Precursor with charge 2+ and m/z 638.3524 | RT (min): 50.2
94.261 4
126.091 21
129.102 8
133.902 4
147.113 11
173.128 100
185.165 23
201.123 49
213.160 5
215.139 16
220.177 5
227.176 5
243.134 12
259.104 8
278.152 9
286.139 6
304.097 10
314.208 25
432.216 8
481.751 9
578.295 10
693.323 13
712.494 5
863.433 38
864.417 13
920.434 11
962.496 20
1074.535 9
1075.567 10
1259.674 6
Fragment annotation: 126.09 (imm K(ac)-NH3), 129.10 (y1-H2O), 147.11 (y1), 173.13 (a2), 185.17 (int(LV-CO)), 201.12 (b2), 213.16 (int(LV)), 227.18 (int(IL)), 278.15 (y2), 286.14 (int(K[+42.0106]D)), 314.21 (b3), 432.22 (y7++), 481.75 (y8++), 578.30 (y5), 693.32 (y6), 863.43 (y7), 962.50 (y8), 1075.57 (y9)
Likeliest peptide: SILVK[+42.0106]DTQAMK
Confidence in the match: confident, 99%
Alternatives: n/a
Mods: acetylation on K5
Elemental formula: C55H98N14O18S
Explained intensity: 78%
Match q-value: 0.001

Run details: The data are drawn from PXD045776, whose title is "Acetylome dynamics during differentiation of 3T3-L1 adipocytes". Material from Mus musculus was analysed. The proteins were cleaved with trypsin. The instrument in this experiment was Q Exactive HF.